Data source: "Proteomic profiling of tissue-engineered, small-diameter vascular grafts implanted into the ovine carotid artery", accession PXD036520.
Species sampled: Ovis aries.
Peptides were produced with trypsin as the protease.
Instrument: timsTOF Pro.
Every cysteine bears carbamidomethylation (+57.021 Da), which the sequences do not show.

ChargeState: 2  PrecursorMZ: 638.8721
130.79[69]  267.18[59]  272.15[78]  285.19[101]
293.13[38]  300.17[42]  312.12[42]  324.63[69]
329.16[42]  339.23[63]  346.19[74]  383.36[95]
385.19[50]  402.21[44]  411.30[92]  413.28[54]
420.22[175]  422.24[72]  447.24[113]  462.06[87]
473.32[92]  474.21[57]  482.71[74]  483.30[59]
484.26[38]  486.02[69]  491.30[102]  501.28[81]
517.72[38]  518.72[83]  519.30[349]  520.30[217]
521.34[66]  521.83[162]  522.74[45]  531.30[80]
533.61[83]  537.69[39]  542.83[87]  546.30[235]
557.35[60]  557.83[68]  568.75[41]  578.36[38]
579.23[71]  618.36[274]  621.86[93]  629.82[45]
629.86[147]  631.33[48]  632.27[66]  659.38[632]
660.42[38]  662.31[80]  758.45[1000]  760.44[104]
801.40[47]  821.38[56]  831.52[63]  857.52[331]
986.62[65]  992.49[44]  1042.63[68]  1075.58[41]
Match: YAGKVVIVTGGGR
Estimated confidence: 0.99
Mods: none
Formula: C57H97N17O16
Theoretical neutral mass: 1275.7299 Da
Matched intensity: 59%
Cleavages seen: 8 of 12
Order not shown by the fragments: G3-K4, G10-R13
Interpreted peaks:
mz,ion
285.19,internal GKV
329.16,y4-NH3
346.19,y4
402.21,b4-H2O
411.30,internal VVIV
413.28,internal VIVT
420.22,b4
447.24,y5
491.30,a5
501.28,b5-H2O
519.30,b5
521.83,y11^2+
546.30,y6
557.35,y12^2+
618.36,b6
629.86,precursor-H2O^2+
659.38,y7
758.45,y8
857.52,y9
1042.63,y11